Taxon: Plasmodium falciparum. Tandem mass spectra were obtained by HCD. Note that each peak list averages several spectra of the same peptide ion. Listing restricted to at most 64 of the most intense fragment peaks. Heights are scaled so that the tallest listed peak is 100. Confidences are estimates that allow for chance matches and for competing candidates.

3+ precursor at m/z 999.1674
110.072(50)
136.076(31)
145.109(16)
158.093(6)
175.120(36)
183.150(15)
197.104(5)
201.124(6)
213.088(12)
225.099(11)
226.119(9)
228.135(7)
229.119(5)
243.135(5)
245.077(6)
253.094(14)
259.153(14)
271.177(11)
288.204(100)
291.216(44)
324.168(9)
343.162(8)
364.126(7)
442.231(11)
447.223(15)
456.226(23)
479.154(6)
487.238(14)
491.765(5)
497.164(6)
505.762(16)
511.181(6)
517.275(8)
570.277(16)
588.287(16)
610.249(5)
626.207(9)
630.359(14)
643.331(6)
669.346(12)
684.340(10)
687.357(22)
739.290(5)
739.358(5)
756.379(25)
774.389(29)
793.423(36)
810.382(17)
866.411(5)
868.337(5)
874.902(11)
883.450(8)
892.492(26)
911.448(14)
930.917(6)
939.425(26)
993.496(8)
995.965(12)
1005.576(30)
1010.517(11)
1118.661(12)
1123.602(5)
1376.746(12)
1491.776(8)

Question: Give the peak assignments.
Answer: y1 175.120, y2 288.204, y4 517.275, y5 630.359, y6 793.423, y7 892.492, y8 1005.576, y9 1118.661, y11 1376.746, y12 1491.776, y16++ 993.496, b1 259.153, b3 487.238, b4 588.287, b5 687.357, b6 774.389, b7 911.448, b7++ 456.226, b8 1010.517, b8++ 505.762, b9 1123.602, b11++ 684.340, b13++ 810.382, b14++ 874.902, b15++ 939.425, b16++ 995.965, y1-NH3 158.093, y2-NH3 271.177, b4-H2O 570.277, b5-H2O 669.346, b6-H2O 756.379, b7-H2O++ 447.223, b15-NH3++ 930.917, a7 883.450, internal-SH-CO 197.104, internal-TV 201.124, internal-SH 225.099, internal-LN 228.135, internal-DI 229.119, internal-IE 243.135, internal-ED 245.077, internal-DH 253.094, internal-VSH 324.168, internal-LND 343.162, internal-EDHD 497.164, internal-HDEE 511.181, Imm-H 110.072, Imm-Y 136.076, cleaved tag 145.109

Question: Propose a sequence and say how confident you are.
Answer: [iTRAQ4plex]-NNNTVSHVIEDHDEEILVYLNDIR
How sure: 0.99
Other contenders: nothing close

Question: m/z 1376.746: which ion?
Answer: You are looking at y11 at m/z 1376.746, which corresponds to the last 11 residues (EEILVYLNDIR), charge 1+.

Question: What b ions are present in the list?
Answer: b1, b3, b4, b5, b6, b7, b8, b9, b11, b13, b14, b15 and b16.